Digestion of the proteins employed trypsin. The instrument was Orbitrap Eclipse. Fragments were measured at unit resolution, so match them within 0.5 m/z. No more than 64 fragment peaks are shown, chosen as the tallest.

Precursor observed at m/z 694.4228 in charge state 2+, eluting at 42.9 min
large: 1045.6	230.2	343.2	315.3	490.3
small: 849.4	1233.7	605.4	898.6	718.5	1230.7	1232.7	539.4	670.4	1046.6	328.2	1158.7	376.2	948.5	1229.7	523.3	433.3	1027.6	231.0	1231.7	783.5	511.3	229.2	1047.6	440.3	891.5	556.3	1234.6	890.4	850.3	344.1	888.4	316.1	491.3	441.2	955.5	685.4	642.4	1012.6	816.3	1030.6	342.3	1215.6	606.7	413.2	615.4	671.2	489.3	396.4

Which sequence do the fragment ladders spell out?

A precursor at m/z 694.4228 with charge 2+ means a neutral mass of 1386.831 Da.

y series (read from the C-terminus; start 19.018, water plus a proton):
y1 376.2: +357.2 = K(+229.16)
y2 433.3: +57.1 = G
y3 490.3: +57.0 = G
y4 605.4: +115.1 = D
y5 718.5: +113.1 = L/I
y6 849.4: +130.9 = M
y7 948.5: +99.1 = V
y8 1045.6: +97.1 = P
Step from the final y ion to the whole peptide (MH+): 342.2 = L/I with the terminal +229.16

Here is the b series, read from the N-terminus and starting from a proton (1.007):
b1 343.2: +342.2 = L/I with the terminal +229.16
b2 440.3: +97.1 = P
b3 539.4: +99.1 = V
b4 670.4: +131.0 = M
b5 783.5: +113.1 = L/I
b6 898.6: +115.1 = D
b7 955.5: +56.9 = G
b8 1012.6: +57.1 = G
The whole peptide (MH+ - H2O) lies 357.2 above the last b ion, matching K(+229.16)

Peptide: (tmt)-LPVMLDGGK(tmt) | calculated mass: 1386.831 Da. The mass differences alone cannot distinguish L from I.

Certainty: 99%
Assignments:
376.2	y1+ +K(tmt)
433.3	y2+ +G
490.3	y3+ +G
605.4	y4+ +D
718.5	y5+ +L
849.4	y6+ +M
948.5	y7+ +V
1045.6	y8+ +P
523.3	y8++
343.2	b1+ +(tmt)-L
440.3	b2+ +P
539.4	b3+ +V
670.4	b4+ +M
783.5	b5+ +L
898.6	b6+ +D
955.5	b7+ +G
1012.6	b8+ +G
1027.6	y8-H2O+
315.3	a1+
511.3	a3+
491.3	y3+ iso1
850.3	y6+ iso1
1046.6	y8+ iso1